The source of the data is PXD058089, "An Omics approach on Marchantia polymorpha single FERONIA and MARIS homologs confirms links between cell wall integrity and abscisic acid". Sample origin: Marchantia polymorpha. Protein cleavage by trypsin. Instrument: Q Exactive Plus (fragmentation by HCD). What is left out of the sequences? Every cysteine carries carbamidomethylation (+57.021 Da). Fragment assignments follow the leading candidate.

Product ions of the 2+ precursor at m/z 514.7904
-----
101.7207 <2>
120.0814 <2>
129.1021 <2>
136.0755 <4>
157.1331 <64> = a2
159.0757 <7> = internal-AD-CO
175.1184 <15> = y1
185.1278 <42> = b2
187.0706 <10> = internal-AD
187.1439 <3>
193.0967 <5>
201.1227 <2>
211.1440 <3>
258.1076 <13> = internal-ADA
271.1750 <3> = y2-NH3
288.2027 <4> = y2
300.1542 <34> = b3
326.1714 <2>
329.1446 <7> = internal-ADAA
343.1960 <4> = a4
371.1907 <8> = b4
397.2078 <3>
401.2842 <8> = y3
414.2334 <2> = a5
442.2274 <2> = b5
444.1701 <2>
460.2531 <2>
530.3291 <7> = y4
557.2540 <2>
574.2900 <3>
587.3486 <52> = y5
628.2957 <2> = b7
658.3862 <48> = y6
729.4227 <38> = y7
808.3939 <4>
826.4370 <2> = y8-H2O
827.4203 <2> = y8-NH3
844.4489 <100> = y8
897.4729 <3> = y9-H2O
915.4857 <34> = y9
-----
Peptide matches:
1. LADAAGEIIR (prob. 99%)
Mods: none
Molecular formula: C44H77N13O15
Bond coverage: 9 of 9